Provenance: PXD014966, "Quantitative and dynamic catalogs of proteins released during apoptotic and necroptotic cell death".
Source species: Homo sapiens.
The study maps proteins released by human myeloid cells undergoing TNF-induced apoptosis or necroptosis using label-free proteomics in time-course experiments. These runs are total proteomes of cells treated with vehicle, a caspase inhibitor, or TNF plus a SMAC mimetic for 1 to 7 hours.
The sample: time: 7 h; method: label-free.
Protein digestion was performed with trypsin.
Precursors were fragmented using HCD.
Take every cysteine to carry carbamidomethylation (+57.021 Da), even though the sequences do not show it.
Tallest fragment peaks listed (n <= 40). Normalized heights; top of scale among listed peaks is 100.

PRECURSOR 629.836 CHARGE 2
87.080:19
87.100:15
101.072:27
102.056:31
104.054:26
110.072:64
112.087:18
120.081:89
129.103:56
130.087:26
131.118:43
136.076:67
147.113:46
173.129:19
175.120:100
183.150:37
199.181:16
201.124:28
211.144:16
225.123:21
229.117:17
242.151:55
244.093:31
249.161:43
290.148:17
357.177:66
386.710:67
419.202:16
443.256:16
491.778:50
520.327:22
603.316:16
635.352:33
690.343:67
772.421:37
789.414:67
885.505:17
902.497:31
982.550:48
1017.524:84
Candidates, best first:
1. LQDIVSALEDR (prob. 99%)
PTMs: none
Matched intensity: 38%
Backbone bonds with an ion: 7 of 10
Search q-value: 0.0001
Organism: Homo sapiens
Order not shown by the fragments: L1-Q2, A7-E9
Identified fragments:
y1 175.120
y2 290.148
y5 603.316
y6 690.343
y7 789.414
y8 902.497
y9 1017.524
b2 242.151
b3 357.177
b2-NH3 225.123
imm. Q 101.072
imm. E 102.056
imm. R-NH3 112.087